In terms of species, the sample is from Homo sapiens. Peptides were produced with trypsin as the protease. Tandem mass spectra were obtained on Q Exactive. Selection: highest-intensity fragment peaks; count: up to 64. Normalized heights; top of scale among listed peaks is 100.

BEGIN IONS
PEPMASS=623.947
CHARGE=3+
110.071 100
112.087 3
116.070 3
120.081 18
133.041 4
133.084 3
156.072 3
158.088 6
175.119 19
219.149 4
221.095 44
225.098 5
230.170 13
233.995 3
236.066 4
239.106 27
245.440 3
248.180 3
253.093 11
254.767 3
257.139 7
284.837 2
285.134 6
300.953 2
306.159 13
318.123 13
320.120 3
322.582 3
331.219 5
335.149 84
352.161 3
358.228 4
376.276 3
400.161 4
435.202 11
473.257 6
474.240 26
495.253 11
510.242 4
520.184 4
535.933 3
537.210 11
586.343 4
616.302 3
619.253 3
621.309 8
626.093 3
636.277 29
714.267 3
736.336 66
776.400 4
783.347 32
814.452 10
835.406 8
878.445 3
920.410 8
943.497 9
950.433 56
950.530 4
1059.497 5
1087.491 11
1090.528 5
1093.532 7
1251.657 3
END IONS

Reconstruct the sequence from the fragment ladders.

The precursor has m/z 623.947 and charge 3+, which gives a neutral mass of 1868.819 Da.

Take water plus a proton (19.018) as the start and read the y series from the C-terminus:
y1 175.119: +156.101 = R
y2 335.149: +160.030 = C(+57.02)
y4 537.210: +202.061 = tentatively A + M, or D + S, order unknown
y5 636.277: +99.067 = V
y6 783.347: +147.070 = F
y7 920.410: +137.063 = H
Last y ion to whole peptide (MH+): 949.42 = a gap, not read here

b series, read from the N-terminus, beginning at a proton (1.007):
b2 474.240: +473.233 = tentatively D + E, or M(+15.99) + P, after taking off the terminal +229.16, order unknown
b3 621.309: +147.069 = F
b4 736.336: +115.027 = D
b5 835.406: +99.070 = V
b6 950.433: +115.027 = D
b7 1087.491: +137.058 = H

Sequence with mass gaps: <473.233>FDVDHFV<202.061>C[Carbamidomethyl]R.

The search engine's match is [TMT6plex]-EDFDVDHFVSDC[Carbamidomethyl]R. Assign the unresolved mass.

473.233: [TMT6plex]-ED, 473.232 by calculation
202.061: SD, 202.059 by calculation
Peptide mass: 1868.820 Da (calculated).

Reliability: very strong
Peak assignments: H immonium 110.071; y2 335.149; b4 736.336; b6 950.433; y6 783.347; y5 636.277; b2 474.240; y1 175.119; F immonium 120.081; whole tag 230.170; y2-NH3 318.123; b7 1087.491; y4 537.210; internal-DH 253.093; b5 835.406; y7 920.410; b3 621.309; internal-HF-CO 257.139; internal-HF 285.134; a1 331.219; a7 1059.497; internal-DH-CO 225.098; internal-DHF 400.161; y4-NH3 520.184; R-NH3 immonium 112.087; internal-VDH 352.161; y5-NH3 619.253